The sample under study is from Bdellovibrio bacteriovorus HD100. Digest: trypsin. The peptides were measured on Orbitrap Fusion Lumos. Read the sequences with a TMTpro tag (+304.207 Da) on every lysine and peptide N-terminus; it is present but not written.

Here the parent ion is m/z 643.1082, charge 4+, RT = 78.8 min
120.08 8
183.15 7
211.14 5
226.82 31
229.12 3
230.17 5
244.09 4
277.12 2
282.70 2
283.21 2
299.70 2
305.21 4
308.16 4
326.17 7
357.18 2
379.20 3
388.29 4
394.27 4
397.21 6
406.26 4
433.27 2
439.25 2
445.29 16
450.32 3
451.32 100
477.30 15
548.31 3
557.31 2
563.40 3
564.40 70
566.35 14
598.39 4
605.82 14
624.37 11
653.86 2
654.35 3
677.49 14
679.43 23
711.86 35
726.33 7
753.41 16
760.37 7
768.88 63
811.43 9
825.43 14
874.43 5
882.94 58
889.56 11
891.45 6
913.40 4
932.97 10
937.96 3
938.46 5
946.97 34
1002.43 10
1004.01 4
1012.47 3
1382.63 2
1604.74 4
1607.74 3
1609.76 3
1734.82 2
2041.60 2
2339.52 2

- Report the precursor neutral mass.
  2568.404 Da [(m/z − 1.00728) × 4].

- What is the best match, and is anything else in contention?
  TAFEVSRDPDNLDQLLK, probability 0.99

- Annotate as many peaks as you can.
  451.32 y1, 564.40 y2, 282.70 y2 2+, 677.49 y3, 406.26 b1, 477.30 b2, 624.37 b3, 753.41 b4, 548.31 b7 2+, 605.82 b8 2+, 654.35 b9 2+, 711.86 b10 2+, 768.88 b11 2+, 825.43 b12 2+, 882.94 b13 2+, 946.97 b14 2+, 760.37 b11-NH3 2+, 874.43 b13-NH3 2+, 937.96 b14-H2O 2+, 229.12 EV internal, 244.09 DQ internal, 277.12 FE internal, 357.18 LDQ internal, 120.08 F immonium, 305.21 whole tag, 938.46 b14-H2O 2+ isotope